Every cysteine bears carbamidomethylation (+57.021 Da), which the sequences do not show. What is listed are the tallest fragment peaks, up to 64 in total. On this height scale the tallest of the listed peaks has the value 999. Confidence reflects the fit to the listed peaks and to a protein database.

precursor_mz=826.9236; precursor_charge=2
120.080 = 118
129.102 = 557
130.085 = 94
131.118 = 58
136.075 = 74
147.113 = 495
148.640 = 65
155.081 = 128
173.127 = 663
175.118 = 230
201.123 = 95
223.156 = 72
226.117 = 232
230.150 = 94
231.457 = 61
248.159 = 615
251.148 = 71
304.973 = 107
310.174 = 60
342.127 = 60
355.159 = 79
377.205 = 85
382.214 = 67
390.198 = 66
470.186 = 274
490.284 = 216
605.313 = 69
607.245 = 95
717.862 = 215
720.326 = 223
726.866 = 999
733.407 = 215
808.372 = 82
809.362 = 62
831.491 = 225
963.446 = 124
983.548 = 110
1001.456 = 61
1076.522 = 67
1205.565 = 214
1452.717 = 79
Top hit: SLPGAEDHIKDLETK, 0.99
Mods: none | Theoretical neutral mass: 1651.8417 Da | Explained intensity: 73% | Bond coverage: 8 of 14 | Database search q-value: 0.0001 | Protein's organism: Mus musculus | Stretches of unproven order: S1-L2, P3-D7, H8-I9
Annotated peaks:
120.080 = 118 [n/a]
129.102 = 557 [y(1)-H2O]
130.085 = 94 [y(1)-NH3]
131.118 = 58 [n/a]
136.075 = 74 [n/a]
147.113 = 495 [y(1)]
148.640 = 65 [n/a]
155.081 = 128 [internal PG]
173.127 = 663 [a(2)]
175.118 = 230 [n/a]
201.123 = 95 [b(2)]
223.156 = 72 [internal HI-CO]
226.117 = 232 [internal PGA]
230.150 = 94 [y(2)-H2O]
231.457 = 61 [n/a]
248.159 = 615 [y(2)]
251.148 = 71 [internal HI]
304.973 = 107 [n/a]
310.174 = 60 [n/a]
342.127 = 60 [n/a]
355.159 = 79 [internal PGAE]
377.205 = 85 [y(3)]
382.214 = 67 [n/a]
390.198 = 66 [n/a]
470.186 = 274 [internal PGAED]
490.284 = 216 [y(4)]
605.313 = 69 [y(5)]
607.245 = 95 [internal PGAEDH]
717.862 = 215 [y(13)-H2O++]
720.326 = 223 [n/a]
726.866 = 999 [y(13)++]
733.407 = 215 [y(6)]
808.372 = 82 [n/a]
809.362 = 62 [n/a]
831.491 = 225 [n/a]
963.446 = 124 [n/a]
983.548 = 110 [y(8)]
1001.456 = 61 [n/a]
1076.522 = 67 [n/a]
1205.565 = 214 [n/a]
1452.717 = 79 [y(13)]

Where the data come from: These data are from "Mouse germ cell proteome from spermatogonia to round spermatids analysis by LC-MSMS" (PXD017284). Taxonomy: Mus musculus. The sample: material: male germ cells; fraction: fraction 1. Enzyme used for proteolysis: trypsin. Fragmentation by HCD; spectra measured on Q Exactive HF.